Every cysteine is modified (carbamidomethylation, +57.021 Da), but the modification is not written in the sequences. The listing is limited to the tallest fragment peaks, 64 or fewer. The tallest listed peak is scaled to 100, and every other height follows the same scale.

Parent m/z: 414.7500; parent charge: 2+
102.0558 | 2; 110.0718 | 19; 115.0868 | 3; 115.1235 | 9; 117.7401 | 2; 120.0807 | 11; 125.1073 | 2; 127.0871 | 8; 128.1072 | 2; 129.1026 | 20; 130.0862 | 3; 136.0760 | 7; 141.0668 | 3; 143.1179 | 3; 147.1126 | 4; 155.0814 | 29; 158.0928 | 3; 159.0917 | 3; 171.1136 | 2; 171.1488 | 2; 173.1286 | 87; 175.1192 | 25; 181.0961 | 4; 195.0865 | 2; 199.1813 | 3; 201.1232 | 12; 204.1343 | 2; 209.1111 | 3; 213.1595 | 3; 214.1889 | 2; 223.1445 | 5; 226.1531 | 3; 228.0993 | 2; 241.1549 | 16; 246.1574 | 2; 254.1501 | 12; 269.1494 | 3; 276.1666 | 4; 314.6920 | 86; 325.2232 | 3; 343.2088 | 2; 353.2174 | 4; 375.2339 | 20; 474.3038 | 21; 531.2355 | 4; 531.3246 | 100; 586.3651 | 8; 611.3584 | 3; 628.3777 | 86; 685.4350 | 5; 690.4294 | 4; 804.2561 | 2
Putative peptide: SLPGVVTR - 0.99
Mods: none
Elemental formula: C36H65N11O11
Monoisotopic mass: 827.4865 Da
Precursor error: -1.3 ppm
Share of listed intensity explained: 74%
Backbone bonds with an ion: 6 of 7
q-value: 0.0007
Taxon: Homo sapiens
Annotation:
102.0558 | 2 ?; 110.0718 | 19 ?; 115.0868 | 3 ?; 115.1235 | 9 ?; 117.7401 | 2 ?; 120.0807 | 11 ?; 125.1073 | 2 ?; 127.0871 | 8 int(PG-CO); 128.1072 | 2 ?; 129.1026 | 20 ?; 130.0862 | 3 ?; 136.0760 | 7 ?; 141.0668 | 3 ?; 143.1179 | 3 ?; 147.1126 | 4 ?; 155.0814 | 29 int(PG); 158.0928 | 3 y1-NH3; 159.0917 | 3 ?; 171.1136 | 2 ?; 171.1488 | 2 ?; 173.1286 | 87 a2; 175.1192 | 25 y1; 181.0961 | 4 ?; 195.0865 | 2 ?; 199.1813 | 3 ?; 201.1232 | 12 b2; 204.1343 | 2 ?; 209.1111 | 3 ?; 213.1595 | 3 ?; 214.1889 | 2 ?; 223.1445 | 5 ?; 226.1531 | 3 ?; 228.0993 | 2 ?; 241.1549 | 16 ?; 246.1574 | 2 ?; 254.1501 | 12 int(PGV); 269.1494 | 3 ?; 276.1666 | 4 y2; 314.6920 | 86 y6^2; 325.2232 | 3 ?; 343.2088 | 2 ?; 353.2174 | 4 int(PGVV); 375.2339 | 20 y3; 474.3038 | 21 y4; 531.2355 | 4 ?; 531.3246 | 100 y5; 586.3651 | 8 ?; 611.3584 | 3 ?; 628.3777 | 86 y6; 685.4350 | 5 ?; 690.4294 | 4 ?; 804.2561 | 2 ?

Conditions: The sample was prepared from Homo sapiens. Biopsies homogenised in RIPA with inhibitors; pools of five per outcome separated by SDS-PAGE, lanes cut into horizontal slices, in-gel reduction, alkylation and trypsin digestion; nano-UHPLC-MS/MS on Q Exactive HF, label-free. Sample details: run type: fraction series; material: kidney cortex biopsy, pooled; fraction: gel slice 16. The protease used was trypsin. These spectra were measured on Q Exactive HF.